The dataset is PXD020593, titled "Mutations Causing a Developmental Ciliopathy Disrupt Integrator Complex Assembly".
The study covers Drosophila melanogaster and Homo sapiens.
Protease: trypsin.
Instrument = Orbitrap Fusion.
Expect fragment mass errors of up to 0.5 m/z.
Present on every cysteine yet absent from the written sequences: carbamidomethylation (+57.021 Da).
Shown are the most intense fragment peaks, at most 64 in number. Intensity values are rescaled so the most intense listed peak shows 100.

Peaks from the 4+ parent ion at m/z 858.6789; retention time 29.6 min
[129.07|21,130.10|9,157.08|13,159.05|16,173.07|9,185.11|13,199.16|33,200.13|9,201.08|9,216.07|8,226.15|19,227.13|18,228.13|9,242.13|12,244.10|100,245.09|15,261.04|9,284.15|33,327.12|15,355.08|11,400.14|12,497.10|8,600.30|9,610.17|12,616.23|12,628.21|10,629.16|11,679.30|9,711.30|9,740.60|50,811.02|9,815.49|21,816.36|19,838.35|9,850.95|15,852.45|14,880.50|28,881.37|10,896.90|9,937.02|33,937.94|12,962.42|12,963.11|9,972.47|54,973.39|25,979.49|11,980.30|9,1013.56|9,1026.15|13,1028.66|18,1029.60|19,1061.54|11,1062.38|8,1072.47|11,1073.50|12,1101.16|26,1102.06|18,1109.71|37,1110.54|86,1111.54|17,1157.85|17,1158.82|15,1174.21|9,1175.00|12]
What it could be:
  LAGWTVTMQENGSIAIESVEVKVEEDEKDPK (90%)
Calculated mass: 3430.6814 Da | Mass error: +1.5 ppm | Explained intensity: 30% | Bond coverage: 9 of 30 | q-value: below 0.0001 | Source protein: Integrator complex subunit 11 (IntS11, Q9VAH9)
Identified fragments:
y_1-H2O: 129.07
a_2: 157.08
Imm-W: 159.05
b_2: 185.11
y_2-H2O: 226.15
b_3: 242.13
y_2: 244.10
y_5: 616.23
b_6: 628.21
b_7-H2O: 711.30
y_15^2: 880.50
y_16^2: 937.02
y_17^2: 972.47
y_19^2: 1072.47